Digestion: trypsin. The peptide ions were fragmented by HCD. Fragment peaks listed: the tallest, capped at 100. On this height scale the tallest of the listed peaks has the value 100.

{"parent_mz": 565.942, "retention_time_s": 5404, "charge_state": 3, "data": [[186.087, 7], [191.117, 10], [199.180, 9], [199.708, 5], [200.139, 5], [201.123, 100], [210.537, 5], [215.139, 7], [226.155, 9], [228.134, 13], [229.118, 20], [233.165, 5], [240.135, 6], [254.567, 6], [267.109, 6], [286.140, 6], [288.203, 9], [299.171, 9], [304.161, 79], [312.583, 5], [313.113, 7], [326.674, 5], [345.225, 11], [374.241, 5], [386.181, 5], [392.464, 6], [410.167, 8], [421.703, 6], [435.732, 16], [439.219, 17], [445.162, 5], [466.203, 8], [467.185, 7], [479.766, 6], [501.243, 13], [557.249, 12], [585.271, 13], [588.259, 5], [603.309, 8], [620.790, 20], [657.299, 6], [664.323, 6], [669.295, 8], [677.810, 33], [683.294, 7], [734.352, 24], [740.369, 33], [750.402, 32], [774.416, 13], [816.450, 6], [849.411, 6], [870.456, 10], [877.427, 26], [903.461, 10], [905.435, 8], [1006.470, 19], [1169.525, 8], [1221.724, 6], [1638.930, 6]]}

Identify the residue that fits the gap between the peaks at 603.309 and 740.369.
It works out to 137.060, which fits histidine (H) (residue mass 137.059).

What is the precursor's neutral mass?
It comes to 1694.804 Da, via (m/z − 1.00728) × 3.

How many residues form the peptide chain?
14 amino acid residues.

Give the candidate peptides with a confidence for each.
1. DIINAYEHHEEGLR: almost certain, 99%

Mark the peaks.
186.09 int(NA), 200.14 int(IN-CO), 201.12 a2, 228.13 int(IN), 229.12 b2, 267.11 int(EH), 288.20 y2, 299.17 int(INA), 345.23 y3, 439.22 y7++, 585.27 y9++, 603.31 y5, 620.79 y10++, 669.30 y11-NH3++, 677.81 y11++, 734.35 y12++, 740.37 y6, 877.43 y7, 1006.47 y8, 1169.53 y9